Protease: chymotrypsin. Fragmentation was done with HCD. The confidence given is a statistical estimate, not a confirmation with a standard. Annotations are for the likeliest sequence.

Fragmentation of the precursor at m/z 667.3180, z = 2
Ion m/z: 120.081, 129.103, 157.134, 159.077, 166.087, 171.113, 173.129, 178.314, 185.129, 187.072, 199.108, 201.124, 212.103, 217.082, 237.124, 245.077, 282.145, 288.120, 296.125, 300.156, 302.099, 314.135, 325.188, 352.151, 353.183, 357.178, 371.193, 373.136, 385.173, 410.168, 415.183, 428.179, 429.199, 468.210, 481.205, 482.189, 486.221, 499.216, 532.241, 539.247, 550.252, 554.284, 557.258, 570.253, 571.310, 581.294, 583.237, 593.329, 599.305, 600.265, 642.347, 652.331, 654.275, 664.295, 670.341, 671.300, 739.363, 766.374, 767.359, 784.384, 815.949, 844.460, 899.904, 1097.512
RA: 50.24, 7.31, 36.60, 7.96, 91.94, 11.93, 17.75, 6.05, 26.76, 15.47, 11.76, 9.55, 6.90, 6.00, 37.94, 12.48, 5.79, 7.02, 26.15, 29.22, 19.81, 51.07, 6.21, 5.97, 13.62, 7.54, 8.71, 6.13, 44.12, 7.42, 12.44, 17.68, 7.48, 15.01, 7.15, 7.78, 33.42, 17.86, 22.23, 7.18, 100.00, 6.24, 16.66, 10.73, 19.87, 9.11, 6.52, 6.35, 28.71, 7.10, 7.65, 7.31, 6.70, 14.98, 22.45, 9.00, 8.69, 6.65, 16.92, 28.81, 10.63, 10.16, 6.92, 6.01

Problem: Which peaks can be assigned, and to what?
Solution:
  166.087 y1 +F
  237.124 y2 +A
  352.151 y3 +D
  550.252 y5 +PT
  664.295 y6 +N
  185.129 b2 +AL
  300.156 b3 +D
  429.199 b4 +E
  486.221 b5 +G
  599.305 b6 +I
  670.341 b7 +A
  784.384 b8 +N
  1097.512 b11 +PTD
  532.241 y5-H2O
  282.145 b3-H2O
  468.210 b5-H2O
  581.294 b6-H2O
  652.331 b7-H2O
  766.374 b8-H2O
  767.359 b8-NH3
  157.134 a2
  571.310 a6
  642.347 a7
  159.077 int(EG-CO)
  171.113 int(GI)
  187.072 int(EG)
  199.108 int(PT)
  212.103 int(NP)
  217.082 int(TD)
  245.077 int(DE)
  288.120 int(TDA)
  296.125 int(PTD-H2O)
  302.099 int(DEG)
  314.135 int(PTD)
  371.193 int(EGIA)
  385.173 int(PTDA)
  415.183 int(LDEG)
  428.179 int(NPTD)
  120.081 Imm-F

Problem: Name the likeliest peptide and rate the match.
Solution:
1. ALDEGIANPTDAF | 99%